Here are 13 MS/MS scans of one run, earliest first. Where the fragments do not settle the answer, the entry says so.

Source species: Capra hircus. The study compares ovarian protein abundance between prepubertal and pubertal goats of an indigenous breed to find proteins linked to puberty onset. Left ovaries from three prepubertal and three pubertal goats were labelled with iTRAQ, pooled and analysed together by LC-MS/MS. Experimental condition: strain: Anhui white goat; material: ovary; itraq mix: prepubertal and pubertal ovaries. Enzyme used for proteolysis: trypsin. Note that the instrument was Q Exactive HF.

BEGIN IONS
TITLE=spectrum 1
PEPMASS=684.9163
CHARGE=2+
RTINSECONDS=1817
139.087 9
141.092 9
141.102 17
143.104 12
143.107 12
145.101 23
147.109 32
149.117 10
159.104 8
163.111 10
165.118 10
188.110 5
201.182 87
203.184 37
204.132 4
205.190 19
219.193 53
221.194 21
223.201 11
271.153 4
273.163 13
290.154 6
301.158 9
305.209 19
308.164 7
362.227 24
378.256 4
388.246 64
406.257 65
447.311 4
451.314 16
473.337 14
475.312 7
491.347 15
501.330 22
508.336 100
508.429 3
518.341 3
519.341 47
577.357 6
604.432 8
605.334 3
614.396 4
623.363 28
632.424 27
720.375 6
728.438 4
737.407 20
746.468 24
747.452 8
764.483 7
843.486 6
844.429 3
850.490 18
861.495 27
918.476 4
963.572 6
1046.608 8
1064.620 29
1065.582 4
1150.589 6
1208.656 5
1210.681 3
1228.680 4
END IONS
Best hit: (itraq8)-TILNN(deam)GK(itraq8)
Match probability: 99%
PTMs: an iTRAQ 8-plex tag on the N-terminus, deamidation on N5 and an iTRAQ 8-plex tag on K7 | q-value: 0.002
Assigned peaks:
m/z 305.209: whole tag
m/z 406.257: b1
m/z 451.314: y1
m/z 491.347: a2
m/z 501.330: b2-18
m/z 508.336: y2
m/z 519.341: b2
m/z 604.432: a3
m/z 623.363: y3
m/z 632.424: b3
m/z 720.375: y4-17
m/z 737.407: y4
m/z 746.468: b4
m/z 843.486: b5-18
m/z 850.490: y5
m/z 861.495: b5
m/z 963.572: y6

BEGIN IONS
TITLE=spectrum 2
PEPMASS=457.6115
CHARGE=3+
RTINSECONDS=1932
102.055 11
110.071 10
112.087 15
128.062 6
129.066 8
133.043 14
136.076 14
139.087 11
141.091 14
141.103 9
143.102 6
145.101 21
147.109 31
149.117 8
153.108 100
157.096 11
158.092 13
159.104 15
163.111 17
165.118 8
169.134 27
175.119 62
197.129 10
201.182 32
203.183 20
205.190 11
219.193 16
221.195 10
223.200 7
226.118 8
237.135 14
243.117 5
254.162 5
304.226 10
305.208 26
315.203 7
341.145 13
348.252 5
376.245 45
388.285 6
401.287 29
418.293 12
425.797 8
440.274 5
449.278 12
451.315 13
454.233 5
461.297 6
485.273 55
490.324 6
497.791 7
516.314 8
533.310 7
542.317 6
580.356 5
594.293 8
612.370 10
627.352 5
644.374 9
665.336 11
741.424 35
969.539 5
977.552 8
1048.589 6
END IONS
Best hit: (itraq8)-APRPQDLIR with an M+1 precursor
Match probability: 99%
PTMs: an iTRAQ 8-plex tag on the N-terminus | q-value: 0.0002
Assigned peaks:
m/z 112.087: imm R-17
m/z 158.092: y1-17
m/z 175.119: y1
m/z 315.203: b3(2+)
m/z 341.145: int. PQD
m/z 348.252: a1
m/z 376.245: b1
m/z 401.287: y3
m/z 485.273: b6(2+)
m/z 497.791: y8(2+)
m/z 516.314: y4
m/z 533.310: b7-17(2+)
m/z 612.370: b3-17
m/z 627.352: y5-17
m/z 644.374: y5
m/z 741.424: y6
m/z 969.539: b6
m/z 977.552: y8-17

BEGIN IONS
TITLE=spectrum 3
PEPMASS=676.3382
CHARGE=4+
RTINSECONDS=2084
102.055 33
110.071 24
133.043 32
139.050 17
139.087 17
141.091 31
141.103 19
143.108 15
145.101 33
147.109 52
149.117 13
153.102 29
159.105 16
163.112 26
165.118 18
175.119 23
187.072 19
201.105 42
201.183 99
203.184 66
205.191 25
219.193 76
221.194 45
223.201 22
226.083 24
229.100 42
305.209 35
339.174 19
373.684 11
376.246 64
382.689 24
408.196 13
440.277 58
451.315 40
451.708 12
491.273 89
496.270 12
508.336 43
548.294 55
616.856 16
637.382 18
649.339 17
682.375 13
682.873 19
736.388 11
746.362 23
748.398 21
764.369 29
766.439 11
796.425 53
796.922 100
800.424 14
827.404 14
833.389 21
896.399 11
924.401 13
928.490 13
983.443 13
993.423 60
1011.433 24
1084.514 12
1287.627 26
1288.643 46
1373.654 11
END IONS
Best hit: (itraq8)-ADGESC(cam)SVPMMYQEGK(itraq8)FR with an M+2 precursor
Match probability: 75%
Assigned peaks:
m/z 102.055: imm E
m/z 133.043: imm C(cam)
m/z 175.119: y1
m/z 305.209: whole tag
m/z 376.246: b1
m/z 491.273: b2
m/z 548.294: b3
m/z 746.362: b5-18
m/z 764.369: b5
m/z 896.399: a6
m/z 924.401: b6
m/z 993.423: b7-18
m/z 1011.433: b7

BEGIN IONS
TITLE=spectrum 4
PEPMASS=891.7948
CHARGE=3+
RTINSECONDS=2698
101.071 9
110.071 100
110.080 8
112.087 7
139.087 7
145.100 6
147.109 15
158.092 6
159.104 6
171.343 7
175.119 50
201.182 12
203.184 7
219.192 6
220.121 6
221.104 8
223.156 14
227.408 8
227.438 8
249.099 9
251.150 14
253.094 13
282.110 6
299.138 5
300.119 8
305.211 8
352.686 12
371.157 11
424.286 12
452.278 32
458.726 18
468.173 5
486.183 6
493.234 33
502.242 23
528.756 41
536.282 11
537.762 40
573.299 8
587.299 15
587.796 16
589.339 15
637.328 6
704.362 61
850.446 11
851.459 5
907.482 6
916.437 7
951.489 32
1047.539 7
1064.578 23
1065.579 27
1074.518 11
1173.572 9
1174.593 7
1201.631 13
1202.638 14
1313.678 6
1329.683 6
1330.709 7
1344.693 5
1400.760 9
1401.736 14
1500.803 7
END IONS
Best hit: (itraq8)-FHDPDSAVVAQHLTNTVFVDR with an M+1 precursor
Match probability: 99%
PTMs: an iTRAQ 8-plex tag on the N-terminus | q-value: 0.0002 | Protein: Serine and arginine rich splicing factor 11 (SRSF11, A0A8C2QU84)
Assigned peaks:
m/z 101.071: imm Q
m/z 110.071: imm H
m/z 112.087: imm R-17
m/z 158.092: y1-17
m/z 175.119: y1
m/z 223.156: int. HL-28
m/z 251.150: int. HL
m/z 253.094: int. HD
m/z 282.110: int. PDS-18
m/z 300.119: int. PDS
m/z 305.211: whole tag
m/z 352.686: b3(2+)
m/z 371.157: int. PDSA
m/z 424.286: a1
m/z 452.278: b1
m/z 458.726: b5(2+)
m/z 493.234: b6-18(2+)
m/z 502.242: b6(2+)
m/z 528.756: b7-18(2+)
m/z 536.282: y4
m/z 537.762: b7(2+)
m/z 587.299: b8(2+)
m/z 587.796: b8(2+) 13C
m/z 589.339: b2
m/z 704.362: b3
m/z 850.446: y7
m/z 916.437: b5
m/z 951.489: y8
m/z 1047.539: y9-17
m/z 1064.578: y9
m/z 1065.579: y9 13C
m/z 1074.518: b7
m/z 1173.572: b8
m/z 1201.631: y10
m/z 1202.638: y10 13C
m/z 1329.683: y11

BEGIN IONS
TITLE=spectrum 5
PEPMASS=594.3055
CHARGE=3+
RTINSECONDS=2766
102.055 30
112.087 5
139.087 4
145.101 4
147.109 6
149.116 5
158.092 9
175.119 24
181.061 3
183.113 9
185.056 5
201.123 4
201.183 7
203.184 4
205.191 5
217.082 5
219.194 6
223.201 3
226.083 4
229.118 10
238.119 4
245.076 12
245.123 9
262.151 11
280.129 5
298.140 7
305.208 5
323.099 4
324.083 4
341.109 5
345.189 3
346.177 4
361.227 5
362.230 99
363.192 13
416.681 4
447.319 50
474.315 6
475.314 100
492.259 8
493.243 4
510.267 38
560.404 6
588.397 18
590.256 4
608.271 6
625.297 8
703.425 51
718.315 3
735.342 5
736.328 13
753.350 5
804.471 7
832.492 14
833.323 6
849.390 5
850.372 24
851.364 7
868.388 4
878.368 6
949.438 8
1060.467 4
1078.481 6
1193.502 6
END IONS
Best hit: (itraq8)-GLIDEVN(-nh3)QDFTSR
Match probability: 70%
Competing matches: (itraq8)-GLIDEVNQ(-nh3)DFTSR (prob. 5%)
Too few site-determining ions to place the modification firmly.
Assigned peaks (top candidate):
m/z 102.055: imm E
m/z 112.087: imm R-17
m/z 158.092: y1-17
m/z 175.119: y1
m/z 201.123: int. ID-28
m/z 217.082: int. DE-28
m/z 226.083: int. N(-nh3)Q
m/z 229.118: int. ID
m/z 245.076: int. DE
m/z 245.123: y2-17
m/z 262.151: y2
m/z 341.109: int. N(-nh3)QD
m/z 345.189: y3-18
m/z 346.177: y3-17
m/z 362.230: b1
m/z 363.192: y3
m/z 416.681: y7-18(2+)
m/z 447.319: a2
m/z 475.314: b2
m/z 492.259: y4-18
m/z 493.243: y4-17
m/z 510.267: y4
m/z 560.404: a3
m/z 588.397: b3
m/z 608.271: y5-17
m/z 625.297: y5
m/z 703.425: b4
m/z 735.342: y6-18
m/z 736.328: y6-17
m/z 753.350: y6
m/z 850.372: y7
m/z 949.438: y8
m/z 1060.467: y9-18
m/z 1078.481: y9
m/z 1193.502: y10

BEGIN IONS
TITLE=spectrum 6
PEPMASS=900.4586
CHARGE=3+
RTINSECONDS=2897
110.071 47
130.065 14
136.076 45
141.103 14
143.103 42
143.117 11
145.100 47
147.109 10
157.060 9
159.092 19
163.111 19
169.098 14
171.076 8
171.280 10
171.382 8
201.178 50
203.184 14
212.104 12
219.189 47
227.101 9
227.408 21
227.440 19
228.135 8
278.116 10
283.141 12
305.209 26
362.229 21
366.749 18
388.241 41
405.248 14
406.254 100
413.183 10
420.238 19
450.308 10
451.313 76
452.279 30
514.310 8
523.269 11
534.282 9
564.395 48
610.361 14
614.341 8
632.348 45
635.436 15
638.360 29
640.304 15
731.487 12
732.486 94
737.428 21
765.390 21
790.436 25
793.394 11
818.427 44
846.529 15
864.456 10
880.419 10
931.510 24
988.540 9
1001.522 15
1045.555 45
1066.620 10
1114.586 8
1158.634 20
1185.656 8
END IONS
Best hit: (itraq8)-DNVC(cam)SPGGATIHALHVLESGGFR with an M+1 precursor
Match probability: 90%
PTMs: an iTRAQ 8-plex tag on the N-terminus and carbamidomethylation on C4 | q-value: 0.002
Assigned peaks:
m/z 110.071: imm H
m/z 420.238: b1
m/z 523.269: y5
m/z 534.282: b2
m/z 765.390: y7
m/z 793.394: b4
m/z 864.456: y8
m/z 880.419: b5
m/z 1001.522: y9
m/z 1114.586: y10
m/z 1185.656: y11

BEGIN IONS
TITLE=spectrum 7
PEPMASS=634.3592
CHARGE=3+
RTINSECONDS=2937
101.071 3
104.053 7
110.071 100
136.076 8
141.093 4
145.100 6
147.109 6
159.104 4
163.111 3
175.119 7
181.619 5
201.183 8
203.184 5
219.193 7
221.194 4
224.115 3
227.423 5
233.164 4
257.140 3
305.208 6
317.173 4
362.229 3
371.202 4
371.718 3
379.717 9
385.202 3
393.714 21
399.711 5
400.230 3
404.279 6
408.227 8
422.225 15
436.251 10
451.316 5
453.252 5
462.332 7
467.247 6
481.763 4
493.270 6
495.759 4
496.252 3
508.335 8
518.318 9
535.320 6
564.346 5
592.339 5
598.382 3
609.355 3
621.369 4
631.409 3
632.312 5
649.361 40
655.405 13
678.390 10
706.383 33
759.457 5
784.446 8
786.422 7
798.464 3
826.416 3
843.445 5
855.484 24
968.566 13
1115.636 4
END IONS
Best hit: (itraq8)-MVNHFIAE(cam)FK(itraq8)
Match probability: 55%
Assigned peaks:
m/z 104.053: imm M
m/z 110.071: imm H
m/z 385.202: b4-17(2+)
m/z 393.714: b4(2+)
m/z 436.251: b1
m/z 451.316: y1
m/z 467.247: b5(2+)
m/z 535.320: b2
m/z 598.382: y2
m/z 621.369: a3
m/z 649.361: b3
m/z 784.446: y3
m/z 786.422: b4
m/z 855.484: y4
m/z 968.566: y5
m/z 1115.636: y6

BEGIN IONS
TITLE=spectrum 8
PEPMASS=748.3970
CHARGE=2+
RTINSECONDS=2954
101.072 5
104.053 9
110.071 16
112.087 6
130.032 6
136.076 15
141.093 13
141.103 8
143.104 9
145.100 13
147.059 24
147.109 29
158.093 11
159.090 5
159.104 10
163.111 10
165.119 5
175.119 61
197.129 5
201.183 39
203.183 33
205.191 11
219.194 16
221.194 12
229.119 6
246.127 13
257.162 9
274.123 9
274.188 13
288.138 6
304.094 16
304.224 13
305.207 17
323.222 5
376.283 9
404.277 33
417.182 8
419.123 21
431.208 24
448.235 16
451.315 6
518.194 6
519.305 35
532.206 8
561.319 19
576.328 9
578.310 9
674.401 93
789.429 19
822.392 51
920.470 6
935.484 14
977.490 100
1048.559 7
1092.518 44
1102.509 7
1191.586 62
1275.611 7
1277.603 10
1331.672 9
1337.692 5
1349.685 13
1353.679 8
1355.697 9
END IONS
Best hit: (itraq8)-VDGMDILC(pam)VR
Match probability: 90%
PTMs: an iTRAQ 8-plex tag on the N-terminus and propionamide on C8 | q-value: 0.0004
Assigned peaks:
m/z 104.053: imm M
m/z 112.087: imm R-17
m/z 158.093: y1-17
m/z 175.119: y1
m/z 229.119: int. DI
m/z 246.127: int. C(pam)V-28
m/z 257.162: y2-17
m/z 274.123: int. C(pam)V
m/z 274.188: y2
m/z 288.138: int. LC(pam)
m/z 304.094: int. DGM
m/z 376.283: a1
m/z 404.277: b1
m/z 417.182: int. GMDI
m/z 419.123: int. DGMD
m/z 431.208: y3-17
m/z 448.235: y3
m/z 519.305: b2
m/z 561.319: y4
m/z 576.328: b3
m/z 674.401: y5
m/z 789.429: y6
m/z 822.392: b5
m/z 920.470: y7
m/z 935.484: b6
m/z 977.490: y8
m/z 1048.559: b7
m/z 1092.518: y9

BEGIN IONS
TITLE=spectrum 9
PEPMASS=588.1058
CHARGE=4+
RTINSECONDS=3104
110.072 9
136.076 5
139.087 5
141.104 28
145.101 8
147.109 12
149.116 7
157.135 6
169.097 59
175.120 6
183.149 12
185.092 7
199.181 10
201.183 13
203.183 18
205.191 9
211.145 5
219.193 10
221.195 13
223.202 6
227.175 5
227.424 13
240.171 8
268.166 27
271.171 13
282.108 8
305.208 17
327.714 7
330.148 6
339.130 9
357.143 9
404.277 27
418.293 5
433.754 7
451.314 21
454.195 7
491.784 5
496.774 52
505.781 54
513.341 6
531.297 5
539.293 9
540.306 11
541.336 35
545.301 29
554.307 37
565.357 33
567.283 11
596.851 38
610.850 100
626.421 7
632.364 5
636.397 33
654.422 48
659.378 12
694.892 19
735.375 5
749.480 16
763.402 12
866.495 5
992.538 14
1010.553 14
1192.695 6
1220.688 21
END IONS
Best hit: (itraq8)-VHLPN(deam)GSPIPAVLLANK(itraq8)
Match probability: 95%
PTMs: an iTRAQ 8-plex tag on the N-terminus, deamidation on N5 and an iTRAQ 8-plex tag on K17 | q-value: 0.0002
Assigned peaks:
m/z 110.072: imm H
m/z 169.097: int. PA
m/z 183.149: int. LP-28
m/z 185.092: int. SP
m/z 199.181: int. LL-28
m/z 211.145: int. LP
m/z 227.175: int. LL
m/z 268.166: int. PAV
m/z 271.171: b2(2+)
m/z 327.714: b3(2+)
m/z 404.277: b1
m/z 433.754: b5(2+)
m/z 451.314: y1
m/z 454.195: int. PN(deam)GSP
m/z 496.774: b7-18(2+)
m/z 505.781: b7(2+)
m/z 513.341: a2
m/z 541.336: b2
m/z 545.301: b8-18(2+)
m/z 554.307: b8(2+)
m/z 565.357: y2
m/z 610.850: b9(2+)
m/z 626.421: a3
m/z 636.397: y3
m/z 654.422: b3
m/z 659.378: b10(2+)
m/z 694.892: b11(2+)
m/z 749.480: y4
m/z 866.495: b5
m/z 992.538: b7-18
m/z 1010.553: b7
m/z 1192.695: a9
m/z 1220.688: b9

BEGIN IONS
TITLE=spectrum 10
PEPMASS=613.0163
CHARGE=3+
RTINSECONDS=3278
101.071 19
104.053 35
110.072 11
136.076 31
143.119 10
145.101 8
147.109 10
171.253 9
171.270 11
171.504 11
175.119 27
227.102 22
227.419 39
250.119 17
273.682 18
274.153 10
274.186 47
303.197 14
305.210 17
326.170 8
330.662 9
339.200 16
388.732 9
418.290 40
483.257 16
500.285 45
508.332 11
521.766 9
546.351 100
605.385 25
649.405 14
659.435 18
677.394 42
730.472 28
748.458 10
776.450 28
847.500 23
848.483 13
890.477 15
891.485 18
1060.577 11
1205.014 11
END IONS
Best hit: (itraq8)-IQMVAVNYIPEVR with an M+1 precursor
Match probability: 99%
PTMs: an iTRAQ 8-plex tag on the N-terminus | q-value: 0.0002
Assigned peaks:
m/z 101.071: imm Q
m/z 104.053: imm M
m/z 136.076: imm Y
m/z 175.119: y1
m/z 227.102: int. PE
m/z 274.186: y2
m/z 305.210: whole tag
m/z 326.170: int. PEV
m/z 418.290: b1
m/z 483.257: y4-17
m/z 500.285: y4
m/z 546.351: b2
m/z 649.405: a3
m/z 677.394: b3
m/z 776.450: b4
m/z 847.500: b5
m/z 890.477: y7
m/z 891.485: y7 13C
m/z 1060.577: y9

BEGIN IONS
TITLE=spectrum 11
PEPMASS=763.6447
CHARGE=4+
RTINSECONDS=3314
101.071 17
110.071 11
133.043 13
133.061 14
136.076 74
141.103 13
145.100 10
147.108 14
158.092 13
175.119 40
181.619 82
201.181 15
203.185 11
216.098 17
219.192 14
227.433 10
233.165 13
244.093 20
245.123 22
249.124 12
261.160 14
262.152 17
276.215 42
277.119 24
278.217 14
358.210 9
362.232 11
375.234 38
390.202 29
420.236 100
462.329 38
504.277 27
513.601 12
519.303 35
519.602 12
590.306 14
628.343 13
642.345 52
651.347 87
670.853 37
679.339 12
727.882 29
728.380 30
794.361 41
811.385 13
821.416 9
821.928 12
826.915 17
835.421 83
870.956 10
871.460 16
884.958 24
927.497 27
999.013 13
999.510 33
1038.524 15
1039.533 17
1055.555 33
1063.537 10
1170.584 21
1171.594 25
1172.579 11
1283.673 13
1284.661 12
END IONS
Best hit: no confident match

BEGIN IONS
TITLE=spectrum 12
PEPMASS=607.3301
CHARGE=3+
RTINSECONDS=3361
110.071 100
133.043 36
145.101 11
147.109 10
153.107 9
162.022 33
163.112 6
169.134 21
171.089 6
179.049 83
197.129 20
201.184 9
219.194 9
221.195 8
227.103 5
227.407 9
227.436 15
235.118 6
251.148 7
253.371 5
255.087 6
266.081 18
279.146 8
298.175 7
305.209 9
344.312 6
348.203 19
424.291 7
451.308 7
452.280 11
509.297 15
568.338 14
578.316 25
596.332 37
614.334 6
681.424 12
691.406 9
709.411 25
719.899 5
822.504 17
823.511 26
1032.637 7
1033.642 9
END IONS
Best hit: (itraq8)-FGSLLPIHPVTSSC(cam) with an M+1 precursor
Match probability: 99%
PTMs: an iTRAQ 8-plex tag on the N-terminus and carbamidomethylation on C14 | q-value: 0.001
Assigned peaks:
m/z 110.071: imm H
m/z 133.043: imm C(cam)
m/z 169.134: int. PV-28
m/z 179.049: y1
m/z 197.129: int. PV
m/z 235.118: int. HP
m/z 251.148: int. IH
m/z 266.081: y2
m/z 298.175: int. PVT
m/z 348.203: int. PIH
m/z 424.291: a1
m/z 452.280: b1
m/z 509.297: b2
m/z 568.338: a3
m/z 578.316: b3-18
m/z 596.332: b3
m/z 681.424: a4
m/z 691.406: b4-18
m/z 709.411: b4
m/z 822.504: b5
m/z 823.511: b5 13C
m/z 1032.637: b7
m/z 1033.642: b7 13C

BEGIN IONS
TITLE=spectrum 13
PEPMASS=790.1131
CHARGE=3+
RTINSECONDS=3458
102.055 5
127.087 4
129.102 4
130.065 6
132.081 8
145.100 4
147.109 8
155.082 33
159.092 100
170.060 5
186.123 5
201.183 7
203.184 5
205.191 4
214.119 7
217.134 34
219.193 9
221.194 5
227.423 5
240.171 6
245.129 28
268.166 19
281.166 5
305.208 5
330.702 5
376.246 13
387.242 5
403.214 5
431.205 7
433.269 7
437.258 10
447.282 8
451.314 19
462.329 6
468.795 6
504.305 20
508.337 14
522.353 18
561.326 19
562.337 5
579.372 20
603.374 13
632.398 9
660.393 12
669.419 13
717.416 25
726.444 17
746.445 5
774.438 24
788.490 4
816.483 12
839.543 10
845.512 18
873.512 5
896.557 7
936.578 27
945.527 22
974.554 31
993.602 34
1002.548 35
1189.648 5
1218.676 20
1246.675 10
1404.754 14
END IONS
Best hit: (itraq8)-AAGVNVE(cam)PFWPGLFAK(itraq8)
Match probability: 35%
Assigned peaks:
m/z 159.092: imm W
m/z 268.166: int. PGL
m/z 376.246: b1
m/z 431.205: int. PFW
m/z 447.282: b2
m/z 451.314: y1
m/z 468.795: y6(2+)
m/z 504.305: b3
m/z 522.353: y2
m/z 603.374: b4
m/z 669.419: y3
m/z 717.416: b5
m/z 788.490: a6
m/z 816.483: b6
m/z 936.578: y6
m/z 974.554: a7
m/z 1002.548: b7
m/z 1218.676: a9
m/z 1246.675: b9